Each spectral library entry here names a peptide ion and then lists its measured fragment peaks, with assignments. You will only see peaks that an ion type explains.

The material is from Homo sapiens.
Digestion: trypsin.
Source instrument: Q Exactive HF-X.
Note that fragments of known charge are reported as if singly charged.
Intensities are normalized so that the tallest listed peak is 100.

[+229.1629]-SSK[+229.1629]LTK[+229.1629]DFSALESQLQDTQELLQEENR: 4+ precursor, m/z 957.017
MZ:2566.44 | ab:26 | ann:b17
MZ:2549.42 | ab:13 | ann:b17-NH3
MZ:2451.41 | ab:19 | ann:b16
MZ:2323.35 | ab:31 | ann:b15
MZ:2210.27 | ab:95 | ann:b14
MZ:2192.26 | ab:47 | ann:b14-H2O
MZ:2182.27 | ab:45 | ann:a14
MZ:2082.21 | ab:67 | ann:b13
MZ:2064.20 | ab:37 | ann:b13-H2O
MZ:2054.22 | ab:11 | ann:a13
MZ:1995.18 | ab:100 | ann:b12
MZ:1967.18 | ab:13 | ann:a12
MZ:1866.14 | ab:50 | ann:b11
MZ:1838.14 | ab:9 | ann:a11
MZ:1753.05 | ab:50 | ann:b10
MZ:1725.06 | ab:17 | ann:a10
MZ:1682.01 | ab:25 | ann:b9
MZ:1594.98 | ab:10 | ann:b8
MZ:1502.71 | ab:10 | ann:y12
MZ:1447.91 | ab:70 | ann:b7
MZ:1374.65 | ab:18 | ann:y11
MZ:1259.62 | ab:17 | ann:y10
MZ:1158.58 | ab:12 | ann:y9
MZ:1030.52 | ab:23 | ann:y8
MZ:901.48 | ab:26 | ann:y7
MZ:788.39 | ab:34 | ann:y6
MZ:675.31 | ab:28 | ann:y5
MZ:547.25 | ab:19 | ann:y4
MZ:418.21 | ab:15 | ann:y3
MZ:289.16 | ab:24 | ann:y2
MZ:258.11 | ab:9 | ann:internal QE
MZ:242.15 | ab:9 | ann:internal QL
MZ:230.17 | ab:30 | ann:tag ion
MZ:230.11 | ab:8 | ann:internal TQ
MZ:216.10 | ab:10 | ann:internal SQ
MZ:175.12 | ab:15 | ann:y1
MZ:101.07 | ab:21 | ann:imm Q
Conf.: 99%

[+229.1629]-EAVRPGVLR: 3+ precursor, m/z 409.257
MZ:1225.76 | ab:100 | ann:precursor
MZ:938.56 | ab:12 | ann:b7
MZ:910.57 | ab:32 | ann:a7
MZ:867.55 | ab:14 | ann:y8
MZ:850.53 | ab:6 | ann:y8-NH3
MZ:839.50 | ab:11 | ann:b6
MZ:685.42 | ab:16 | ann:b4
MZ:680.42 | ab:4 | ann:y6-NH3
MZ:668.40 | ab:6 | ann:b4-NH3
MZ:657.43 | ab:4 | ann:a4
MZ:541.35 | ab:47 | ann:y5
MZ:529.32 | ab:12 | ann:b3
MZ:524.32 | ab:5 | ann:y5-NH3
MZ:444.29 | ab:15 | ann:y4
MZ:430.25 | ab:33 | ann:b2
MZ:402.26 | ab:5 | ann:a2
MZ:359.21 | ab:12 | ann:b1
MZ:271.18 | ab:17 | ann:y5++
MZ:254.15 | ab:9 | ann:internal PGV
MZ:230.17 | ab:40 | ann:tag ion
MZ:214.14 | ab:6 | ann:y4-NH3++
MZ:175.12 | ab:42 | ann:y1
MZ:158.09 | ab:8 | ann:y1-NH3
MZ:155.08 | ab:6 | ann:internal PG
MZ:112.09 | ab:17 | ann:imm R-NH3
MZ:102.06 | ab:5 | ann:imm E
Conf.: 99%

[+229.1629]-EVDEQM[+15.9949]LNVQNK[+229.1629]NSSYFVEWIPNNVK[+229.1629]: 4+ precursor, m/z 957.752
MZ:2729.35 | ab:11 | ann:b19
MZ:2665.36 | ab:10 | ann:b19-CH4SO
MZ:2600.31 | ab:5 | ann:b18
MZ:2536.31 | ab:6 | ann:b18-CH4SO
MZ:2501.24 | ab:7 | ann:b17
MZ:2437.24 | ab:6 | ann:b17-CH4SO
MZ:2354.17 | ab:6 | ann:b16
MZ:2290.18 | ab:5 | ann:b16-CH4SO
MZ:2017.05 | ab:3 | ann:b13
MZ:1903.00 | ab:6 | ann:b12
MZ:1303.64 | ab:10 | ann:b9
MZ:1204.57 | ab:4 | ann:b8
MZ:1140.57 | ab:4 | ann:b8-CH4SO
MZ:1090.53 | ab:5 | ann:b7
MZ:977.45 | ab:28 | ann:b6
MZ:959.44 | ab:4 | ann:b6-H2O
MZ:913.57 | ab:5 | ann:y6
MZ:913.45 | ab:4 | ann:b6-CH4SO
MZ:830.41 | ab:14 | ann:b5
MZ:800.48 | ab:100 | ann:y5
MZ:783.46 | ab:8 | ann:y5-NH3
MZ:703.43 | ab:9 | ann:y4
MZ:702.35 | ab:7 | ann:b4
MZ:589.39 | ab:11 | ann:y3
MZ:573.31 | ab:13 | ann:b3
MZ:475.35 | ab:9 | ann:y2
MZ:458.28 | ab:4 | ann:b2
MZ:376.28 | ab:30 | ann:y1
MZ:359.21 | ab:5 | ann:b1
MZ:326.15 | ab:9 | ann:internal PNN
MZ:230.17 | ab:23 | ann:tag ion
MZ:212.10 | ab:9 | ann:internal PN
MZ:159.09 | ab:45 | ann:imm W
MZ:136.08 | ab:5 | ann:imm Y
MZ:120.08 | ab:7 | ann:imm F
Conf.: 99%

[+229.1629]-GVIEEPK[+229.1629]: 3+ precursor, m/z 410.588
MZ:757.43 | ab:4 | ann:b5
MZ:729.44 | ab:4 | ann:a5
MZ:628.39 | ab:46 | ann:b4
MZ:600.39 | ab:16 | ann:a4
MZ:584.36 | ab:6 | ann:y3-H2O
MZ:499.35 | ab:60 | ann:b3
MZ:473.33 | ab:85 | ann:y2
MZ:471.35 | ab:14 | ann:a3
MZ:386.26 | ab:100 | ann:b2
MZ:376.28 | ab:94 | ann:y1
MZ:358.27 | ab:41 | ann:a2
MZ:287.19 | ab:26 | ann:b1
MZ:259.20 | ab:3 | ann:a1
MZ:259.09 | ab:3 | ann:internal EE
MZ:241.08 | ab:8 | ann:internal EE-H2O
MZ:237.17 | ab:44 | ann:y2++
MZ:230.17 | ab:49 | ann:tag ion
MZ:102.06 | ab:58 | ann:imm E
Conf.: 95%